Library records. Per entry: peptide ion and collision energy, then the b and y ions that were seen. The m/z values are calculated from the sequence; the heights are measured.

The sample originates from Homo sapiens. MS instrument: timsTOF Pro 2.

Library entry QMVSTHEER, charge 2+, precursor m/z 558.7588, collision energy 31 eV
260.106	661	b2
304.162	459	y2
433.204	999	y3
547.254	310	b5
570.263	716	y4
671.311	580	y5
684.313	135	b6
758.343	742	y6
857.411	972	y7
988.452	594	y8

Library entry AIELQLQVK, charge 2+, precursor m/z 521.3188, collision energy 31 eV
314.171	749	b3
374.240	250	y3
487.324	749	y4
615.382	999	y5
728.466	357	y6
857.509	196	y7

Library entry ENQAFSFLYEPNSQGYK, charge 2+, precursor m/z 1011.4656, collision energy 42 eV
367.198	382	y3
372.151	539	b3
443.188	999	b4
495.256	112	y4
582.288	539	y5
590.257	573	b5
677.289	168	b6
793.384	471	y7
824.357	247	b7
922.427	123	y8
937.441	123	b8
1085.490	303	y9
1100.505	112	b9

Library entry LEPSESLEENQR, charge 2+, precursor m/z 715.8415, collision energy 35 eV
243.134	707	b2
417.220	353	y3
546.263	451	y4
556.261	317	b5
643.293	414	b6
675.306	999	y5
756.377	560	b7
788.390	621	y6
875.422	792	y7
1004.464	560	y8
1091.496	475	y9
1188.549	280	y10

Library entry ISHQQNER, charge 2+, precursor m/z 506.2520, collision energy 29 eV
304.162	216	y2
338.182	237	b3
418.204	158	y3
466.241	654	b4
546.263	639	y4
594.299	266	b5
674.322	999	y5
708.342	151	b6
811.381	165	y6
837.385	352	b7
898.413	165	y7

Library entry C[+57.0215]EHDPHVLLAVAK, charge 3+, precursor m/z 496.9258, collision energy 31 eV
218.150	188	y2
317.218	410	y3
357.250	516	y7²⁺
388.255	475	y4
388.643	811	b6²⁺
425.779	549	y8²⁺
427.139	532	b3
438.177	442	b7²⁺
474.305	647	y9²⁺
494.719	999	b8²⁺
501.340	491	y5
542.166	884	b4
551.261	369	b9²⁺
586.779	352	b10²⁺
614.424	172	y6
639.219	98	b5
713.492	729	y7
776.278	254	b6
875.346	319	b7
947.604	287	y9

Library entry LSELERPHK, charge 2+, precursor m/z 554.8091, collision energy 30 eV
284.172	338	y2
330.166	999	b3
381.224	911	y3
443.250	294	b4
537.326	338	y4
572.293	426	b5
666.368	573	y5
728.394	779	b6
779.452	720	y6
908.495	720	y7
962.505	970	b8
995.527	162	y8

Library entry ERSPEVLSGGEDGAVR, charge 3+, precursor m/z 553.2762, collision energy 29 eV
274.187	193	y2
345.224	157	y3
349.677	364	b6²⁺
352.172	414	y7²⁺
402.246	171	y4
424.199	400	y9²⁺
449.735	157	b8²⁺
478.246	392	b9²⁺
517.273	293	y5
571.278	185	b11²⁺
599.278	899	b5
628.791	457	b12²⁺
646.315	328	y6
657.302	171	b13²⁺
698.347	528	b6
703.337	185	y7
760.358	999	y8
811.431	307	b7
847.390	378	y9
898.463	328	b8
955.484	71	b9
960.474	207	y10
1012.506	71	b10

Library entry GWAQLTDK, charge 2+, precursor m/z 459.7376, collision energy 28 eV
244.108	224	b2
262.140	214	y2
363.187	397	y3
476.271	389	y4
556.288	108	b5
604.330	281	y5
675.367	999	y6

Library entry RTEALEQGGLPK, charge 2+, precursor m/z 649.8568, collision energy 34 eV
244.166	480	y2
414.271	999	y4
599.351	211	y6
700.362	230	b6
828.421	423	b7
942.464	423	b9
1055.548	211	b10

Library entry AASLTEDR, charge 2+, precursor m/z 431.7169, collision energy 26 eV
290.146	406	y2
419.188	305	y3
520.236	999	y4
633.320	262	y5
688.315	144	b7
720.352	705	y6
791.389	294	y7

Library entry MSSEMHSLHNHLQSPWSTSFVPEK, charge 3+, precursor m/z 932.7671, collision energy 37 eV
276.155	999	y2
373.208	466	y3
435.154	222	b4
566.195	466	b5
589.298	710	y10²⁺
632.814	500	y11²⁺
646.269	910	b11²⁺
696.843	300	y12²⁺
702.811	588	b12²⁺
703.254	244	b6
766.840	278	b13²⁺
810.356	699	b14²⁺
878.936	111	y15²⁺
894.457	455	y8
1040.429	266	b9
1212.547	377	b21²⁺

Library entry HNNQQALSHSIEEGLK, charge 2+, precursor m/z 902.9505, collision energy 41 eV
252.109	999	b2
260.197	555	y2
317.218	888	y3
366.152	999	b3
446.261	222	y4
494.211	577	b4
575.304	289	y5
622.269	511	b5
775.420	555	y7
806.390	577	b7
912.479	644	y8
1553.792	222	y14

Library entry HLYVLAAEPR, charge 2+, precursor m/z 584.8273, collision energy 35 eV
251.150	999	b2
272.172	407	y2
401.214	233	y3
414.214	527	b3
472.251	293	y4
513.282	358	b4
543.289	505	y5
626.366	65	b5
656.373	315	y6
697.403	195	b6
755.441	386	y7
768.440	130	b7
897.483	54	b8
918.504	570	y8
1031.588	201	y9